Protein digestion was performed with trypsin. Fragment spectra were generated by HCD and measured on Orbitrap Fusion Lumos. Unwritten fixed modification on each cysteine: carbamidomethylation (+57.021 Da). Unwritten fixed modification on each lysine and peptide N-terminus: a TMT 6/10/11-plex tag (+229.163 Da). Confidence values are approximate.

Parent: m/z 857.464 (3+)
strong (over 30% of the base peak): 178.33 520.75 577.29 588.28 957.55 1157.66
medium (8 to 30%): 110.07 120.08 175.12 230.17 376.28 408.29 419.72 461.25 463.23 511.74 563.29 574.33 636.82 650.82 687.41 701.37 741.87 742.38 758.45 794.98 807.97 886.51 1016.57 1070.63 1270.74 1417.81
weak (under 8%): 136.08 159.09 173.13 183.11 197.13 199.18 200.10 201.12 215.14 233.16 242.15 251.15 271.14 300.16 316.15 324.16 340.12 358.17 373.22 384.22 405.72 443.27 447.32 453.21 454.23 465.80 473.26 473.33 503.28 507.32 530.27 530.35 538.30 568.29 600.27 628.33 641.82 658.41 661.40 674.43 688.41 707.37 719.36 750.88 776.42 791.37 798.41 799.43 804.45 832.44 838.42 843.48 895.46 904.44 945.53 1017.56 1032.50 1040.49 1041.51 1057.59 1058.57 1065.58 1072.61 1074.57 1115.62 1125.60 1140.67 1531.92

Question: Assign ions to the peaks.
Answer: 110.07 is H immonium, 120.08 is F immonium, 173.13 is internal-IS-CO, 175.12 is y1, 183.11 is internal-IS-H2O, 200.10 is internal-AQ, 201.12 is internal-IS, 230.17 is tag ion, 251.15 is internal-IH, 271.14 is internal-AQA, 300.16 is internal-ADI, 316.15 is internal-SDL, 340.12 is internal-HSD, 384.22 is internal-IAQA, 419.72 is b6++, 453.21 is internal-DIHS, 454.23 is b7-H2O++, 461.25 is y5, 463.23 is b7++, 473.26 is b3, 511.74 is b8-H2O++, 520.75 is b8++, 568.29 is b9-H2O++, 574.33 is y6, 577.29 is b9++, 588.28 is b4, 641.82 is b10-H2O++, 650.82 is b10++, 687.41 is y7, 701.37 is b5, 707.37 is b11++, 741.87 is b12-H2O++, 742.38 is b12-H2O++ isotope, 750.88 is b12++, 758.45 is y8, 798.41 is b13-H2O++, 838.42 is b6, 886.51 is y9, 957.55 is y10, 1040.49 is b8, 1070.63 is y11, 1157.66 is y12, 1270.74 is y13, 1417.81 is y14

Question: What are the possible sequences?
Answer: DGADIHSDLFISIAQALLGGTAR
ID confidence: 99%